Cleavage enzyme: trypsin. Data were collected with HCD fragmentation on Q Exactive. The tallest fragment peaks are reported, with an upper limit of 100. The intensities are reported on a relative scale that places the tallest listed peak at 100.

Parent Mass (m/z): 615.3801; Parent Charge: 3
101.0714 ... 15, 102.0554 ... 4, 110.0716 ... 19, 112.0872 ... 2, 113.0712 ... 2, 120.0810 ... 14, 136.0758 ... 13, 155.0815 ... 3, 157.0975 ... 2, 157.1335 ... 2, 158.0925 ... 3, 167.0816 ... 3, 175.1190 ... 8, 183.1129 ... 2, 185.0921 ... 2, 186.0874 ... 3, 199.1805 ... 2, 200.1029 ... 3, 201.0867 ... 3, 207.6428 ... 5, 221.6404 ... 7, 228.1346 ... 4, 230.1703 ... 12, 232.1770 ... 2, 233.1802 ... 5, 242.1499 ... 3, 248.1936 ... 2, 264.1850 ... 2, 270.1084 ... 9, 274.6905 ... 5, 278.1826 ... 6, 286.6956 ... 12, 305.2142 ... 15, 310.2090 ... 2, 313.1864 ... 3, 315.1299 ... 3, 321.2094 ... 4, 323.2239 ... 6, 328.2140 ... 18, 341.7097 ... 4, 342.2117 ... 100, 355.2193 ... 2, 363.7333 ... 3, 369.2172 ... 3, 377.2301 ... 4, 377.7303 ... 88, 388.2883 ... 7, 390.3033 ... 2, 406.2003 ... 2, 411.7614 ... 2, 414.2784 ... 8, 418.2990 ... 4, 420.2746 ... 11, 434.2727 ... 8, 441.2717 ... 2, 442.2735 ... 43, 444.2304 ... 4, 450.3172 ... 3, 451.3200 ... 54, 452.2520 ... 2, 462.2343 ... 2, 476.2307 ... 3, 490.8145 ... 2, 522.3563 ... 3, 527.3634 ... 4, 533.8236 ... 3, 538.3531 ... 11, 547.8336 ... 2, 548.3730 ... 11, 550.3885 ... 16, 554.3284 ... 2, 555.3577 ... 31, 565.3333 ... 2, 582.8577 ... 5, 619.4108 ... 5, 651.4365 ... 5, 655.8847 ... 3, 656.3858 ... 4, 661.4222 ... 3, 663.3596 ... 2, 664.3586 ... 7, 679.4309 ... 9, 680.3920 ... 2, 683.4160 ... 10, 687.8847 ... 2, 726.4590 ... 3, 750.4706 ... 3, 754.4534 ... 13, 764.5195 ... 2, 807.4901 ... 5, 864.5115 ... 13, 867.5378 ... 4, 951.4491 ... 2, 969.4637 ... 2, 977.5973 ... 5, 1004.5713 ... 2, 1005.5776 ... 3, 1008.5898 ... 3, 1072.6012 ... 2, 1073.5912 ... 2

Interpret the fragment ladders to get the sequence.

The 3+ precursor ion, m/z 615.3801, has neutral mass 1843.118 Da.

Take water plus a proton (19.018) as the start and read the y series from the C-terminus:
y1 451.3200: +432.3022 = K(+304.21)
y2 550.3885: +99.0685 = V
y3 679.4309: +129.0424 = E
y4 750.4706: +71.0397 = A
y5 807.4901: +57.0195 = G
y6 864.5115: +57.0214 = G
y7 977.5973: +113.0858 = L/I
The gap from the last y ion to the whole peptide (MH+) is 866.53, which corresponds to an unread stretch

b series, N-terminal end first, starting from the mass of a proton (1.007):
b1 442.2735: +441.2662 = H with the terminal +304.21
b2 555.3577: +113.0842 = L/I
b3 683.4160: +128.0583 = Q
b4 754.4534: +71.0374 = A
b5 867.5378: +113.0844 = L/I

The assignment is (tmtpro)-HLQAILGGAEVK(tmtpro), and calculation gives its mass as 1843.118 Da. The ladders do not distinguish L from I.

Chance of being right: 99%
Fragment assignments: [(451.3200, "y1 +K(tmtpro)"), (550.3885, "y2 +V"), (679.4309, "y3 +E"), (750.4706, "y4 +A"), (807.4901, "y5 +G"), (864.5115, "y6 +G"), (977.5973, "y7 +L"), (442.2735, "b1 +(tmtpro)-H"), (221.6404, "b1^2"), (555.3577, "b2 +L"), (278.1826, "b2^2"), (683.4160, "b3 +Q"), (342.2117, "b3^2"), (754.4534, "b4 +A"), (377.7303, "b4^2"), (867.5378, "b5 +I"), (434.2727, "b5^2"), (490.8145, "b6^2 +L"), (547.8336, "b8^2 +GG"), (661.4222, "y3-H2O"), (369.2172, "b4-NH3^2"), (414.2784, "a1"), (527.3634, "a2"), (726.4590, "a4"), (186.0874, "internal GGA"), (200.1029, "internal QA"), (201.0867, "internal AE"), (228.1346, "internal LGG"), (242.1499, "internal LQ"), (313.1864, "internal LQA"), (315.1299, "internal GGAE"), (101.0714, "immonium Q"), (102.0554, "immonium E"), (110.0716, "immonium H"), (305.2142, "whole tag")]